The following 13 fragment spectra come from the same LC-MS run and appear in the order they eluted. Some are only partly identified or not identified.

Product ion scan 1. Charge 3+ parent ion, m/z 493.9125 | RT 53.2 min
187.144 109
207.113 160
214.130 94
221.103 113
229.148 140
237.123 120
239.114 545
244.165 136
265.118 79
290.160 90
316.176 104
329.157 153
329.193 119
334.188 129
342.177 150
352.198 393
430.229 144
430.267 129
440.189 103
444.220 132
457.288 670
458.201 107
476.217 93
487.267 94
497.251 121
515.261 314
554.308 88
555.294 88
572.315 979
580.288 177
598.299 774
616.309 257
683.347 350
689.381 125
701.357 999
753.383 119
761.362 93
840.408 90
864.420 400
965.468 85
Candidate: HTIYTYEN[+0.9840]GRPK
Probability correct: 99%
Chemical formula: C66H98N18O21; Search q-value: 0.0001; Protein match: succinate dehydrogenase (CT2042, Q8KAV9); Species: Chlorobaculum tepidum
Identified fragments: y2 at 244.165 | y4 at 457.288 | y4 2+ at 229.148 | y5 at 572.315 | y6 at 701.357 | y7 at 864.420 | y8 at 965.468 | b2 at 239.114 | b3 at 352.198 | b4 at 515.261 | b5 at 616.309 | y5-NH3 at 555.294 | y6-H2O at 683.347 | y6-H2O 2+ at 342.177 | b2-H2O at 221.103 | b3-H2O at 334.188 | b4-H2O at 497.251 | b5-H2O at 598.299 | b6-H2O at 761.362 | a4 at 487.267 | internal GR at 214.130 | internal YT-CO at 237.123 | internal YT at 265.118 | internal N[+0.9840]GR at 329.157 | internal EN[+0.9840]GR at 458.201

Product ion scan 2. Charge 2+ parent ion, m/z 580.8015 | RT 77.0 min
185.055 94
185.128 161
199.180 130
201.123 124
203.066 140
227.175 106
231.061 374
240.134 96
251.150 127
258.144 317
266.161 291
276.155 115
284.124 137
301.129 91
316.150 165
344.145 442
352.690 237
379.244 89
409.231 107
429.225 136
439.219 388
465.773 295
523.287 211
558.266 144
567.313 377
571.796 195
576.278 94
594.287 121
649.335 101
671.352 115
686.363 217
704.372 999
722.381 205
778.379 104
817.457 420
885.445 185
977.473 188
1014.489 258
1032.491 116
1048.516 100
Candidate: DDLLHKYEK
Probability correct: 99%
Chemical formula: C52H81N13O17; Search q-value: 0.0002; Protein match: Ribosome-recycling factor (frr, Q8KC49); Species: Chlorobaculum tepidum
Identified fragments: y2 at 276.155 | y3 at 439.219 | y4 at 567.313 | y5 at 704.372 | y5 2+ at 352.690 | y6 at 817.457 | y6 2+ at 409.231 | y7 2+ at 465.773 | y8 2+ at 523.287 | b2 at 231.061 | b3 at 344.145 | b5 at 594.287 | b6 at 722.381 | b7 at 885.445 | b8 at 1014.489 | y2-H2O at 258.144 | y5-H2O at 686.363 | b5-H2O at 576.278 | a2 at 203.066 | a3 at 316.150 | parent-H2O 2+ at 571.796 | internal LL-CO at 199.180 | internal LL at 227.175 | internal LH at 251.150 | internal HK at 266.161 | internal LHK at 379.244 | internal HKY at 429.225 | internal HKYE at 558.266

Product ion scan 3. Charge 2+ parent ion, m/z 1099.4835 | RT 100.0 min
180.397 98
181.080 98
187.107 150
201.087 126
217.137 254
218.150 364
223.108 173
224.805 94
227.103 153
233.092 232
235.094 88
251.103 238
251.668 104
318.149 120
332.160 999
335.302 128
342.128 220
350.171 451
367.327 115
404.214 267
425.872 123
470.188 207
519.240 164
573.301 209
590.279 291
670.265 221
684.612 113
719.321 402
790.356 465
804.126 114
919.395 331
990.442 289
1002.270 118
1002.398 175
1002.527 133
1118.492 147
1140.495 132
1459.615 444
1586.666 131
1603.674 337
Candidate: YSVMLGSPEDQAEAEADADAK via the M+1 peak
Probability correct: 99%
Chemical formula: C91H141N23O38S; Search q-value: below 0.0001; Protein match: Small ribosomal subunit protein bS6 (rpsF, Q8KAM1); Species: Chlorobaculum tepidum
Identified fragments: y2 at 218.150 | y4 at 404.214 | y5 at 519.240 | y6 at 590.279 | y7 at 719.321 | y8 at 790.356 | y9 at 919.395 | y10 at 990.442 | y11 at 1118.492 | y14 at 1459.615 | y16 at 1603.674 | b2 at 251.103 | b3 at 350.171 | b2-H2O at 233.092 | b3-H2O at 332.160 | a2 at 223.108 | internal SV at 187.107 | internal AE at 201.087 | internal PE at 227.103 | internal SVM at 318.149 | internal PED at 342.128 | internal PEDQ at 470.188 | internal PEDQAE at 670.265

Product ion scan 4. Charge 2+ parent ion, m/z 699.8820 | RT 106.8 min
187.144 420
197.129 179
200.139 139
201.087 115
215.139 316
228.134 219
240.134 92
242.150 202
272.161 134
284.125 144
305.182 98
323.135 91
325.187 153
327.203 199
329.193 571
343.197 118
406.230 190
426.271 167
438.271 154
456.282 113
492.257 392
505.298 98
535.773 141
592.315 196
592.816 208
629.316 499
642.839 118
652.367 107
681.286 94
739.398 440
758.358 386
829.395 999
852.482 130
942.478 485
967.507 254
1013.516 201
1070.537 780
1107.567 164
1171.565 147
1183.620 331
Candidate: LTLGAIAEHYPGR via the M+1 peak
Probability correct: 99%
Chemical formula: C63H100N18O18; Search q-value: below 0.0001; Protein match: UDP-N-acetylmuramate:L-alanyl-gamma-D-glutamyl-meso-diaminopimelate ligase (mpl, Q8KCE3); Species: Chlorobaculum tepidum
Identified fragments: y3 at 329.193 | y4 at 492.257 | y5 at 629.316 | y6 at 758.358 | y7 at 829.395 | y8 at 942.478 | y9 at 1013.516 | y10 at 1070.537 | y10 2+ at 535.773 | y11 at 1183.620 | y11 2+ at 592.315 | y12 2+ at 642.839 | b2 at 215.139 | b5 at 456.282 | b2-H2O at 197.129 | b5-H2O at 438.271 | a2 at 187.144 | internal AE at 201.087 | internal LGA at 242.150 | internal TLG at 272.161 | internal TLGA at 343.197 | y11 2+ iso1 at 592.816

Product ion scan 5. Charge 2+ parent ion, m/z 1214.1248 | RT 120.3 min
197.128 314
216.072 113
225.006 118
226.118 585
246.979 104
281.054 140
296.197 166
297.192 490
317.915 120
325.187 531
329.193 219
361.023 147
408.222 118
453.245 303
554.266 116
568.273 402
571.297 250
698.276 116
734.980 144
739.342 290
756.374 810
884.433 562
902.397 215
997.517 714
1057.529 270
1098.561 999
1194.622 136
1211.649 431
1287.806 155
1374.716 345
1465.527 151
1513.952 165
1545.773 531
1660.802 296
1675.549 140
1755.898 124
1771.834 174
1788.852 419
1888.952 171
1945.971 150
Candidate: ITVPAGVQDGNYLTLQGQGNAGPR via the M+1 peak
Probability correct: 90%
Chemical formula: C104H168N32O35; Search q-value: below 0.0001; Protein match: Chaperone protein DnaJ (dnaJ, Q8KCD8); Species: Chlorobaculum tepidum
Identified fragments: y3 at 329.193 | y6 at 571.297 | y8 at 756.374 | y9 at 884.433 | y10 at 997.517 | y11 at 1098.561 | y12 at 1211.649 | y13 at 1374.716 | y15 at 1545.773 | y16 at 1660.802 | y17 at 1788.852 | y6-NH3 at 554.266 | y8-NH3 at 739.342 | y12-NH3 at 1194.622 | y17-NH3 at 1771.834 | b2-H2O at 197.128 | b3-H2O at 296.197 | internal PAG at 226.118 | internal VPAG at 325.187 | internal PAGVQ at 453.245 | internal PAGVQD at 568.273

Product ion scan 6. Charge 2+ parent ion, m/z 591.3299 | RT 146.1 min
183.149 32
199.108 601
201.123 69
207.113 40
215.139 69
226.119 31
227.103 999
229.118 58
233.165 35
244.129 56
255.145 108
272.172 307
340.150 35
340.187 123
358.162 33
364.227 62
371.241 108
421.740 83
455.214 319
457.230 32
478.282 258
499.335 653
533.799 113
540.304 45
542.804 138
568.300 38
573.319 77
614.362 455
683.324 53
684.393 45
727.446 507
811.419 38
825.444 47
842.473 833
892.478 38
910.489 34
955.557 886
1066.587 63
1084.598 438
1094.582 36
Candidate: PEIDIDKVPR
Probability correct: 99%
Chemical formula: C52H88N14O17; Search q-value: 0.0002; Protein match: Large ribosomal subunit protein uL5 (rplE, Q8KAI4); Species: Chlorobaculum tepidum
Identified fragments: y2 at 272.172 | y3 at 371.241 | y4 at 499.335 | y5 at 614.362 | y6 at 727.446 | y6 2+ at 364.227 | y7 at 842.473 | y7 2+ at 421.740 | y8 at 955.557 | y8 2+ at 478.282 | y9 at 1084.598 | y9 2+ at 542.804 | b2 at 227.103 | b3 at 340.187 | b4 at 455.214 | b5 at 568.300 | b6 at 683.324 | b7 at 811.419 | b8 at 910.489 | y2-NH3 at 255.145 | y7-NH3 at 825.444 | y9-H2O at 1066.587 | y9-H2O 2+ at 533.799 | b8-H2O at 892.478 | a2 at 199.108 | a5 at 540.304 | internal ID-CO at 201.123 | internal ID at 229.118 | internal DK at 244.129 | internal EID-H2O at 340.150 | internal EID at 358.162 | internal IDID at 457.230

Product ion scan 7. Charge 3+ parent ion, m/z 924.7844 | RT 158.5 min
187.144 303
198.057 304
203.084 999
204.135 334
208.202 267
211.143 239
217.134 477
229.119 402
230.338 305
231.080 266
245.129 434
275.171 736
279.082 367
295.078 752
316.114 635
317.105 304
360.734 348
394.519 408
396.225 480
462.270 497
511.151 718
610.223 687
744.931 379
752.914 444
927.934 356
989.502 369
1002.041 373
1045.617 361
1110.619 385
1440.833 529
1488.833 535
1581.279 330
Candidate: MM[+31.9898]SEVIDAEVM[+15.9949]PGIQGGPLMHIIAGK
Probability correct: 25%
Alternative assignments: M[+31.9898]MSEVIDAEVM[+15.9949]PGIQGGPLMHIIAGK (15%)
Identified fragments (top candidate): y2 at 204.135 | y3 at 275.171 | y15 at 1488.833 | y15 2+ at 744.931 | b2 at 295.078 | b4 at 511.151 | b5 at 610.223 | internal DAE at 316.114 | internal PGIQ at 396.225

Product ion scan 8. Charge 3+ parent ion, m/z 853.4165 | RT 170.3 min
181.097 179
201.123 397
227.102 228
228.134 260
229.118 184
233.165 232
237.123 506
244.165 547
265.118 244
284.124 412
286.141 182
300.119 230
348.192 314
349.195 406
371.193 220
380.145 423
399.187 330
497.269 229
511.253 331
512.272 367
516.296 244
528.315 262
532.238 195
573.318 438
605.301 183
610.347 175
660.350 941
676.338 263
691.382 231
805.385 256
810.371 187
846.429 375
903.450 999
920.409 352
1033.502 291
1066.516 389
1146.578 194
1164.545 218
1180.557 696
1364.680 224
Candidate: TYDIGIM[+15.9949]PADVAINYGWSGPMLR via the M+2 peak
Probability correct: 99%
Chemical formula: C115H174N28O34S2; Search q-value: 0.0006; Protein match: NADH-quinone oxidoreductase subunit D (nuoD, Q8KEC0); Species: Chlorobaculum tepidum
Identified fragments: y4 at 516.296 | y5 at 573.318 | y6 at 660.350 | y7 at 846.429 | y8 at 903.450 | y9 at 1066.516 | y10 at 1180.557 | y12 at 1364.680 | b2 at 265.118 | b3 at 380.145 | b7 at 810.371 | b5-H2O at 532.238 | a2 at 237.123 | internal DI-CO at 201.123 | internal IN at 228.134 | internal DI at 229.118 | internal PAD at 284.124 | internal DIG at 286.141

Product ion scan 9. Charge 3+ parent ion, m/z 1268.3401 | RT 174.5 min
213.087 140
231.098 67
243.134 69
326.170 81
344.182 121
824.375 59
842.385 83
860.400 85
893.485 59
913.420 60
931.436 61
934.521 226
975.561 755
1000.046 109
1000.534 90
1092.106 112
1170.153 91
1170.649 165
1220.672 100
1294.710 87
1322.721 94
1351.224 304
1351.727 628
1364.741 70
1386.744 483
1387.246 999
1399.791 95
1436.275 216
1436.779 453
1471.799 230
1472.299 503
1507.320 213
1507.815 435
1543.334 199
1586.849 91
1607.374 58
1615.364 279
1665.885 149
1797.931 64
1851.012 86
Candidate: ETLETGSAAAVAGGFTGVALMPNTRPVIDSPLGVAYIR via the M+1 peak
Probability correct: 90%
Chemical formula: C168H273N45O53S; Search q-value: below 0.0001; Protein match: Dihydroorotase (pyrC, Q8KDK5); Species: Chlorobaculum tepidum
Identified fragments: y9 at 975.561 | y13 at 1399.791 | y17 2+ at 934.521 | y18 2+ at 1000.046 | y20 2+ at 1092.106 | y22 2+ at 1170.153 | y23 2+ at 1220.672 | y25 2+ at 1322.721 | y26 2+ at 1351.224 | y27 2+ at 1386.744 | y28 2+ at 1436.275 | y29 2+ at 1471.799 | y30 2+ at 1507.320 | b2 at 231.098 | b3 at 344.182 | b9 at 860.400 | b10 at 931.436 | y17-NH3 at 1851.012 | b2-H2O at 213.087 | b3-H2O at 326.170 | b9-H2O at 842.385 | b10-H2O at 913.420 | internal LE at 243.134 | y22 2+ iso1 at 1170.649 | y26 2+ iso1 at 1351.727 | y27 2+ iso1 at 1387.246 | y28 2+ iso1 at 1436.779 | y29 2+ iso1 at 1472.299 | y30 2+ iso1 at 1507.815

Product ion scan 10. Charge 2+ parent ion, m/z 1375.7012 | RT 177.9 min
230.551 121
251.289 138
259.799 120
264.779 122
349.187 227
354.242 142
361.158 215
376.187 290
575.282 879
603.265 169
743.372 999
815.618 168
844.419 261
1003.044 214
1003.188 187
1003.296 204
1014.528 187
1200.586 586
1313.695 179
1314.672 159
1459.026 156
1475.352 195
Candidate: LFDYINETGSLALIGEVATPAPEW[+15.9949]K
Probability correct: 40%
Identified fragments: y2 at 349.187 | y4 at 575.282 | y6 at 743.372 | y7 at 844.419 | y9 at 1014.528 | y11 at 1200.586 | b3 at 376.187

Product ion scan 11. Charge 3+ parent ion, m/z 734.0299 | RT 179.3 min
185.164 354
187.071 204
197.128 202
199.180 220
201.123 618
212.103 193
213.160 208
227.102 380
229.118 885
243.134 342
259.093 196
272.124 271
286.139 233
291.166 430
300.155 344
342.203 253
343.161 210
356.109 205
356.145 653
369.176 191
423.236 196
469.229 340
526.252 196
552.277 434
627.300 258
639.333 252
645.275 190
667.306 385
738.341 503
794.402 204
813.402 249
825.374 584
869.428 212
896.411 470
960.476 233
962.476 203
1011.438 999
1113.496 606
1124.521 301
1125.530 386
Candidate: VELDGLEGFLIDASADETFR via the M+3 peak
Probability correct: 99%
Chemical formula: C97H149N23O35; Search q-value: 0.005; Protein match: Maltokinase (treS, Q8KAR7); Species: Chlorobaculum tepidum
Identified fragments: y3 at 423.236 | y4 at 552.277 | y5 at 667.306 | y6 at 738.341 | y7 at 825.374 | y8 at 896.411 | y9 at 1011.438 | y10 at 1124.521 | b2 at 229.118 | b3 at 342.203 | b8 at 813.402 | b9 at 960.476 | a2 at 201.123 | internal EG at 187.071 | internal EL at 243.134 | internal LDG at 286.139 | internal GLE at 300.155 | y10 iso1 at 1125.530

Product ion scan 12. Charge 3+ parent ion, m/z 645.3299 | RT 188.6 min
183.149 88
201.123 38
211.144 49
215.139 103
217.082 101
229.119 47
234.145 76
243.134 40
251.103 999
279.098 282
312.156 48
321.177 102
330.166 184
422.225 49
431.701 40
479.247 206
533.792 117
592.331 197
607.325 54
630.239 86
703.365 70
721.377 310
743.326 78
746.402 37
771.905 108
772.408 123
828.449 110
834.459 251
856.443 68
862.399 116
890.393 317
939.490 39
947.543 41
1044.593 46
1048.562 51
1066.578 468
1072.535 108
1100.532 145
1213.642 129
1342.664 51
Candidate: DYLTDLFPIIELGTSSK + a sodium ion in place of a proton (+21.982 Da) (site open)
Probability correct: 90%
Protein match: Isocitrate dehydrogenase [NADP] (icd, Q8KFH5); Species: Chlorobaculum tepidum
Identified fragments: y2 at 234.145 | y3 at 321.177 | y4 at 422.225 | y5 at 479.247 | y6 at 592.331 | y7 at 721.377 | y8 at 834.459 | y9 at 947.543 | y10 at 1044.593 | y14 2+ at 771.905 | y15 2+ at 828.449 | b2 at 279.098 | b5 at 630.239 | b6 at 743.326 | b7 at 890.393 | b9 at 1100.532 | b11 at 1342.664 | y7-H2O at 703.365 | a2 at 251.103 | a7 at 862.399 | a9 at 1072.535 | internal PI-CO at 183.149 | internal PI at 211.144 | internal LT at 215.139 | internal IE at 243.134 | y14 2+ iso1 at 772.408

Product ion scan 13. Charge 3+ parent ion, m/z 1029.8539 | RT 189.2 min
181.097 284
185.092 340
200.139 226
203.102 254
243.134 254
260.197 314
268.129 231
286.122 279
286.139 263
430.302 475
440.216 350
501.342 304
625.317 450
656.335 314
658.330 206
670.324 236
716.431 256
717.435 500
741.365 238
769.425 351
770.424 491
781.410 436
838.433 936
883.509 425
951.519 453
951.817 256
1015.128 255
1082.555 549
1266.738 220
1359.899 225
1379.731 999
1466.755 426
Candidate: TTTTAMVATMLLEAGQSPTVMIGGVSDYLK via the M+1 peak
Probability correct: 90%
Chemical formula: C133H224N32O45S3; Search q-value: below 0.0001; Protein match: UDP-N-acetylmuramate--L-alanine ligase (murC, Q8KGD5); Species: Chlorobaculum tepidum
Identified fragments: y2 at 260.197 | y5 at 625.317 | y7 at 781.410 | y8 at 838.433 | y9 at 951.519 | y10 at 1082.555 | y13 at 1379.731 | y14 at 1466.755 | b2 at 203.102 | b2-H2O at 185.092 | b3-H2O at 286.139 | internal LE at 243.134

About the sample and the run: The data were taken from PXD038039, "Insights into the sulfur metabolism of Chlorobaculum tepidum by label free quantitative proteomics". Organism(s): Chlorobaculum tepidum TLS. Lysis in S-TRAP buffer, TCEP/IAA, S-TRAP digestion, C18 desalting; nanoLC (C18, 45 min gradient for globules, 180 min for cells) on Orbitrap Fusion Lumos, DDA, HCD. Experimental condition: material: whole cell lysate; time: 20 hours post incubation. For digestion, trypsin was used. The fragments were produced by HCD.